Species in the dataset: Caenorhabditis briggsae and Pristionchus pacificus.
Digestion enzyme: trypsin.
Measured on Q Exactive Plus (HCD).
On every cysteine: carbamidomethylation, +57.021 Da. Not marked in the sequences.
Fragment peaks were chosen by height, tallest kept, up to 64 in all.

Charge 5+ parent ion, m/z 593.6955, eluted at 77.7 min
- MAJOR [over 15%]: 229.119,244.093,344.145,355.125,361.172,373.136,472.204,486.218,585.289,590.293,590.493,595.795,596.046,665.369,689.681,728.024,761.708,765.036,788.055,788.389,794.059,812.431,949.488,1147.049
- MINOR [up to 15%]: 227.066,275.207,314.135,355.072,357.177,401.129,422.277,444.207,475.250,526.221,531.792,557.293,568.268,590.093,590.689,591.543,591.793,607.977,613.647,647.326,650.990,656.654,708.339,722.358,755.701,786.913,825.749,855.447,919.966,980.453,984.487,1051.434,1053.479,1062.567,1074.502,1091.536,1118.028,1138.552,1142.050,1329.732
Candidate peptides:
  VEDQLPTDVEEHNEPGLLHFNEFKK (confident, 99%)
Chemical formula: C132H198N34O44
Theoretical neutral mass: 2963.4301 Da
Error: +3.7 ppm
Cleavages seen: 18 of 24
Taxon: Pristionchus pacificus
Stretches of unproven order: V1-E2, N13-E14, P15-L17, N21-E22
Assigned peaks: y20+++ = 794.059 | b4 = 472.204 | internal-DQ = 244.093 | b2 = 229.119 | y19+++ = 761.708 | y5 = 665.369 | y18+++ = 728.024 | b5 = 585.289 | internal-EDQ = 373.136 | internal-EDQ-H2O = 355.125 | y17+++ = 689.681 | parent-NH3^5 = 590.293 | y6 = 812.431 | y7 = 949.488 | b3 = 344.145 | parent-NH3^5 isotope = 590.493 | internal-EDQL = 486.218 | parent-H2O^5 = 590.093 | internal-DQL = 357.177 | a5 = 557.293 | y7++ = 475.250 | y13++ = 786.913 | y14++ = 855.447 | internal-PTD = 314.135 | y16+++ = 656.654 | y15++ = 919.966 | y11 = 1329.732 | y16++ = 984.487 | a4 = 444.207 | parent-NH3^5 2nd isotope = 590.689 | b5-NH3 = 568.268 | y18++ = 1091.536 | y3 = 422.277 | y15+++ = 613.647 | y8++ = 531.792 | y2 = 275.207 | y8 = 1062.567 | b9-NH3 = 980.453 | y19++ = 1142.050